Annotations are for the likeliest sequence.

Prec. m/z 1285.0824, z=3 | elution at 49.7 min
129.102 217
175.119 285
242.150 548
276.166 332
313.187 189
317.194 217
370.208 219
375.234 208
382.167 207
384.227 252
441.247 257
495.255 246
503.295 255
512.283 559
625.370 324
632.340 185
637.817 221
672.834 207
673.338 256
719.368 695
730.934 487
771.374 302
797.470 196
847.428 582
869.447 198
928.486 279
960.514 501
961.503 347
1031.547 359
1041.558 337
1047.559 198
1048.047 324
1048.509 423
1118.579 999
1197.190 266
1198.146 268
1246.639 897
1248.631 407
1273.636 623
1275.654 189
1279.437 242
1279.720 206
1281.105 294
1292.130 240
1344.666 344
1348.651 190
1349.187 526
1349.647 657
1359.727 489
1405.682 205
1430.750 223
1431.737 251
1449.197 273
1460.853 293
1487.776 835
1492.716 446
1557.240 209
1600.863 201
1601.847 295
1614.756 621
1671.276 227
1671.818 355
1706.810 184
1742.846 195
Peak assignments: 175.119 -> y1; 1460.853 -> y14; 730.934 -> y14^2; 1197.190 -> b22^2
Proposed peptides:
1) KSLNEIKDKLLELGLSLGVQVDPSLLTGPVPQAKPR 0.60
Measured neutral mass: 3852.225 Da
Likely interfering peptide: MNPLKGACIIGQSGGPTAVINASALGAIQSALQSEQVTR [z=3] - 276.166 -> y2; 375.234 -> y3; 503.295 -> y4; 632.340 -> y5; 719.368 -> y6; 847.428 -> y7; 960.514 -> y8; 1031.547 -> y9; 1041.558 -> b10; 1118.579 -> y10; 1246.639 -> y11; 1359.727 -> y12; 1487.776 -> y14; 1600.863 -> y15

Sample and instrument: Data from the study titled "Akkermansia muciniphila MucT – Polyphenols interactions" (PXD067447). Species: Akkermansia muciniphila ATCC BAA-835. The sample: strain: MucT (ATCC BAA-835); material: cells; medium: basal medium; treatment: vehicle control; time: 12 h. Digestion: trypsin. For these measurements the instrument was Orbitrap Exploris 480 and fragmentation was done by HCD.